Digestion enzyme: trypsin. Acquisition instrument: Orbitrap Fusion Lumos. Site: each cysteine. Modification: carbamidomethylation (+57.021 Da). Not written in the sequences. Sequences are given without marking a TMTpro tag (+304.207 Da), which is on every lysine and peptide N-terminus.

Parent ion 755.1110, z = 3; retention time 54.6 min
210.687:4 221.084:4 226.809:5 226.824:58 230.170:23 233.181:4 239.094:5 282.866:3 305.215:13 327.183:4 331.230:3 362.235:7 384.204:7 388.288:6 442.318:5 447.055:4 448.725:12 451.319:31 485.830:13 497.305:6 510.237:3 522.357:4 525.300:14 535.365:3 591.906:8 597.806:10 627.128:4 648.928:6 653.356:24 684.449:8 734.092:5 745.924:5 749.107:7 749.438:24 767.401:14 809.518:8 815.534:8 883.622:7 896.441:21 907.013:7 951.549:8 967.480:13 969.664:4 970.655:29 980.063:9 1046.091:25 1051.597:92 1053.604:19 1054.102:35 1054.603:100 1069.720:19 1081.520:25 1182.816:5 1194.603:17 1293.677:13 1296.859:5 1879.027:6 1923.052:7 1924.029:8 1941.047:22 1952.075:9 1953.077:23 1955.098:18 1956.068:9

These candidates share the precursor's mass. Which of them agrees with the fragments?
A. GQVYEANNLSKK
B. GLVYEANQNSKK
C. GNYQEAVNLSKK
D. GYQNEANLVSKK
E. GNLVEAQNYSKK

Candidate D: GYQNEANLVSKK. Matching the b and y ions to the spectrum gives 9 for A, 9 for B, 15 for C, 23 for D and 9 for E.

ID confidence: 99%
Identified fragments: {"y1": 451.319, "y3": 970.655, "b7": 1081.520, "precursor-NH3^3": 749.438, "b3": 653.356, "b5": 896.441, "y4": 1069.720, "b8": 1194.603, "b2": 525.300, "b4": 767.401, "b9": 1293.677, "cleaved tag": 305.215, "y3^2": 485.830, "b6": 967.480, "y7^2": 684.449, "y5^2": 591.906, "y11^2": 951.549, "b1": 362.235, "precursor-H2O^3": 749.107, "b11^2": 907.013, "y2": 883.622, "y6^2": 648.928, "a2": 497.305, "y5": 1182.816, "y6": 1296.859, "y2^2": 442.318, "y4^2": 535.365}